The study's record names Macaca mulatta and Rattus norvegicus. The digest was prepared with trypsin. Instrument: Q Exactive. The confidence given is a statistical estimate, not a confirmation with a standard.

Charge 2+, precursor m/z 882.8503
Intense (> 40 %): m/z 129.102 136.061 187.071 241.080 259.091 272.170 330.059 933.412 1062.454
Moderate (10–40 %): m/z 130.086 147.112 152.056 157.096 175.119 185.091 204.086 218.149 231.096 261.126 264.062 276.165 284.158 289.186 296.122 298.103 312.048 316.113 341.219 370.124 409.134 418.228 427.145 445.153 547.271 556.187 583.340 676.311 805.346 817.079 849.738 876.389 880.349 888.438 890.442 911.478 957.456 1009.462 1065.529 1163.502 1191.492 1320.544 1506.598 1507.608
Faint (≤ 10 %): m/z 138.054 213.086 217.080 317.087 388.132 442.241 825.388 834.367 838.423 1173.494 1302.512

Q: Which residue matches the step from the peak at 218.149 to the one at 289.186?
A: Observed 71.037, residue mass 71.037, matched to alanine (A).

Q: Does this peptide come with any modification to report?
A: Modifications to report: none.

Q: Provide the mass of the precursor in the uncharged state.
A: The calculation (m/z − 1.00728) × 2 returns 1763.686 Da.

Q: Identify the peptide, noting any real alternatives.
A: EEGEEEEGAEEEEAAK
Posterior probability: 99%

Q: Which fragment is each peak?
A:
147.112: y1
218.149: y2
289.186: y3
418.228: y4
547.271: y5
676.311: y6
805.346: y7
876.389: y8
933.412: y9
1062.454: y10
1191.492: y11
1320.544: y12
1506.598: y14
259.091: b2
316.113: b3
445.153: b4
129.102: y1-18
130.086: y1-17
1173.494: y11-18
241.080: b2-18
298.103: b3-18
427.145: b4-18
556.187: b5-18
231.096: a2
187.071: int(EG)
370.124: int(EEE-18)
388.132: int(EEE)
1507.608: y14 isotope

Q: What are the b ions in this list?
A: b2, b3 and b4.

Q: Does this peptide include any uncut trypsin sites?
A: None present.